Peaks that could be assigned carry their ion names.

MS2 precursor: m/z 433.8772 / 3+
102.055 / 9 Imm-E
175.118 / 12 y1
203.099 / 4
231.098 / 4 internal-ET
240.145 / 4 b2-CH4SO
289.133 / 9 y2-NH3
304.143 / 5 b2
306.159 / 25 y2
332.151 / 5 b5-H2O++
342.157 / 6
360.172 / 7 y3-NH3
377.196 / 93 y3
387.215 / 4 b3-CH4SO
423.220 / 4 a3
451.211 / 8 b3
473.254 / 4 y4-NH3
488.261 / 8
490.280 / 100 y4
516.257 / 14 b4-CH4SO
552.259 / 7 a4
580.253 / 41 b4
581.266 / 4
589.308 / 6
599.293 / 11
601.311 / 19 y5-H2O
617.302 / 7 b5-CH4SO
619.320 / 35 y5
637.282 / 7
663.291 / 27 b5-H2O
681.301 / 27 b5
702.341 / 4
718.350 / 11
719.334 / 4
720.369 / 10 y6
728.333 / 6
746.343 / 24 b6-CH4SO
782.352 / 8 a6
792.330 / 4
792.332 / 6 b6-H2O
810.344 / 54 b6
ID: M[Oxidation]RFETELAMR, 0.99
Modifications: oxidation on M1; Chemical formula: C54H90N16O17S2; Theoretical neutral mass: 1298.6111 Da; Matched intensity: 88%; Backbone bonds with an ion: 8 of 9; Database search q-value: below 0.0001; Residues whose order the peaks leave open: M1-R2

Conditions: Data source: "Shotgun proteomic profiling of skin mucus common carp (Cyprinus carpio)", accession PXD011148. Sample from Cyprinus carpio. Sample details: material: skin mucus; treatment: Ichthyophthirius multifiliis exposure by cohabitation; time: 1 day post-exposure; group: exposed 1 day. Peptides were produced with trypsin as the protease. Mass spectrometer: TripleTOF 5600.